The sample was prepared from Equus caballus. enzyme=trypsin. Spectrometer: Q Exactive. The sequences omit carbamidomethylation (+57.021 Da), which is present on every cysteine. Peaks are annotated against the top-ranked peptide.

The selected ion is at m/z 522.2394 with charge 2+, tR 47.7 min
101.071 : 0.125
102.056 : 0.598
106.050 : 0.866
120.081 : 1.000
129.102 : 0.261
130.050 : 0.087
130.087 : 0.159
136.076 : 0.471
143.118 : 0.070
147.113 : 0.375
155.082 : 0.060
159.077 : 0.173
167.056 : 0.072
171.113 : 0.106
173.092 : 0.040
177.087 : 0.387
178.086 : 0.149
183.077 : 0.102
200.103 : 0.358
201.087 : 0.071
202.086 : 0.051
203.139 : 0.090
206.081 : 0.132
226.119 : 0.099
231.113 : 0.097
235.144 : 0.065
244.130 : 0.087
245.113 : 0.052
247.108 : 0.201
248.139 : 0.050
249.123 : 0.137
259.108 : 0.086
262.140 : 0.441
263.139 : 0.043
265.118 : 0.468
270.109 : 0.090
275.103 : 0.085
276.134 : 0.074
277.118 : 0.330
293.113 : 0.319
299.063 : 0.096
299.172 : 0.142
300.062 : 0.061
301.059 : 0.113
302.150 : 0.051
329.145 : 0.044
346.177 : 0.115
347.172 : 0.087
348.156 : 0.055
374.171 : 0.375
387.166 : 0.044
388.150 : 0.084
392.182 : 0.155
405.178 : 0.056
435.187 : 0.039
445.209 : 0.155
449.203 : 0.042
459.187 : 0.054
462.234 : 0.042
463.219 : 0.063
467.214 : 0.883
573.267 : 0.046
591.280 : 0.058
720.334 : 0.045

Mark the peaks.
106.050 y1 +S, 177.087 y2 +A, 293.113 b2 +EY, 392.182 b3 +V, 463.219 b4 +A, 591.280 b5 +Q, 159.077 y2-H2O, 435.187 y4-H2O, 275.103 b2-H2O, 374.171 b3-H2O, 445.209 b4-H2O, 573.267 b5-H2O, 720.334 b6-H2O, 102.056 a1, 265.118 a2, 143.118 int. VA-CO, 171.113 int. VA, 173.092 int. EA-CO, 183.077 int. EA-H2O, 200.103 int. AQ, 201.087 int. EA, 235.144 int. YV-CO, 248.139 int. QF-CO, 249.123 int. FE-CO, 259.108 int. FE-H2O, 263.139 int. YV, 276.134 int. QF, 277.118 int. FE, 299.172 int. VAQ, 347.172 int. AQF, 348.156 int. FEA, 387.166 int. QFE-H2O, 405.178 int. QFE, 462.234 int. YVAQ, 101.071 immonium Q, 120.081 immonium F, 136.076 immonium Y

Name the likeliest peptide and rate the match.
EYVAQFEAS [firm]

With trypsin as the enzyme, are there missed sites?
Zero.

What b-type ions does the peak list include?
b2, b3, b4 and b5.

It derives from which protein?
Apolipoprotein A-I (APOA1, A0A9L0RR06), residues 51 to 59.